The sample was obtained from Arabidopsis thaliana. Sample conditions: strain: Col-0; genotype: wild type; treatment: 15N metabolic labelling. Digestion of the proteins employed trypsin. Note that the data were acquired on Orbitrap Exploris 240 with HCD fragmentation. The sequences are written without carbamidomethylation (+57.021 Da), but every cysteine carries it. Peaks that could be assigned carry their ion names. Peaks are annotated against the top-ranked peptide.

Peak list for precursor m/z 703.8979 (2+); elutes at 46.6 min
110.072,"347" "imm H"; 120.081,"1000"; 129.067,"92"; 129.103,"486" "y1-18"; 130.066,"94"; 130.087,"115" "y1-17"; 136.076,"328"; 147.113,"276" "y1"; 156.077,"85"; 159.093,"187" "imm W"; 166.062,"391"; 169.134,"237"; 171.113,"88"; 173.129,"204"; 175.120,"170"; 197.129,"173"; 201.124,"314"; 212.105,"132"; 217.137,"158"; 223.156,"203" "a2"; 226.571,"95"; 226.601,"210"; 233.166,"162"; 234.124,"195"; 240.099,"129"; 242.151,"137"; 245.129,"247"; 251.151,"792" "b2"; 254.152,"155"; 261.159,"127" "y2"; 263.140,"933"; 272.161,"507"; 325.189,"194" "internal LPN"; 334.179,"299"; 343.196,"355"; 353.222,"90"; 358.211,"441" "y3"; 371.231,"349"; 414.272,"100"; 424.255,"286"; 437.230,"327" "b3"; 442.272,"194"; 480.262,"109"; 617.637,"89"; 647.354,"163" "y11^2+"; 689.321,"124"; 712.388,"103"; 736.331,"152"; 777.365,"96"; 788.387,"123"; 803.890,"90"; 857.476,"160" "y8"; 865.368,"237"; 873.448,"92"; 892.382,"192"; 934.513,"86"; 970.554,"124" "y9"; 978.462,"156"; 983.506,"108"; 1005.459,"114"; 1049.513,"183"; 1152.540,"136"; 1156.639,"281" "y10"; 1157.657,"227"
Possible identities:
* IHWISLEGLPNK (0.99)
Elemental formula: C66H103N17O17; Monoisotopic mass: 1405.7718 Da; Backbone bonds with an ion: 7 of 11; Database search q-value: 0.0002